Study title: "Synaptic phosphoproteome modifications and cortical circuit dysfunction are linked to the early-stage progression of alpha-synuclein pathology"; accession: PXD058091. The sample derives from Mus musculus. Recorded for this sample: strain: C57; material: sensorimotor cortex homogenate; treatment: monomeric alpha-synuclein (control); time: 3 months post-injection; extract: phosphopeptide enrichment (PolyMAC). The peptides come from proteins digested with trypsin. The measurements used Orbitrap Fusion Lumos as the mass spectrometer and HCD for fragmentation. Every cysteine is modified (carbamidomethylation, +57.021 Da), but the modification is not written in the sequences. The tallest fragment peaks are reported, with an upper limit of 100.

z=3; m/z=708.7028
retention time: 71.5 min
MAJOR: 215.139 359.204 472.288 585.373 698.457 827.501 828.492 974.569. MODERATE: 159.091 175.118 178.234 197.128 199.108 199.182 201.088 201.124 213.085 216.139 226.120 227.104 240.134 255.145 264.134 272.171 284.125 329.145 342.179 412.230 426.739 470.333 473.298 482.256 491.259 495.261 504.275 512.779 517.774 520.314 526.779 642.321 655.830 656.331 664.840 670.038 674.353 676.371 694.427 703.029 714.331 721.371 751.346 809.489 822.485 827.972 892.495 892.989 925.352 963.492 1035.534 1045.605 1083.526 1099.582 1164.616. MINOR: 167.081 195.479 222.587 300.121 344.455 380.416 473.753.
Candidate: ELEKRAS(+79.97)GQAFELILSPR [0.99]
Mods: phosphorylation on S7 | Elemental formula: C90H151N26O31P | Calculated monoisotopic mass: 2123.0776 Da | Error: +4.2 ppm | Matched intensity: 53% | Backbone bonds with an ion: 9 of 17 | Protein's organism: Mus musculus
Labelled peaks:
m/z 175.118: y(1)
m/z 201.124: int. LS
m/z 215.139: a(2)
m/z 255.145: y(2)-NH3
m/z 272.171: y(2)
m/z 342.179: y(3)-NH3
m/z 359.204: y(3)
m/z 472.288: y(4)
m/z 482.256: b(4)-H2O
m/z 491.259: b(9)-H3PO4^2
m/z 526.779: b(10)-H3PO4^2
m/z 585.373: y(5)
m/z 664.840: b(12)-H3PO4^2
m/z 698.457: y(6)
m/z 703.029: parent-NH3^3
m/z 721.371: b(13)-H3PO4^2
m/z 809.489: y(7)-H2O
m/z 827.501: y(7)
m/z 827.972: y(15)-H3PO4^2
m/z 892.495: y(16)-H3PO4^2
m/z 892.989: y(16)-H3PO4^2 isotope
m/z 974.569: y(8)
m/z 1045.605: y(9)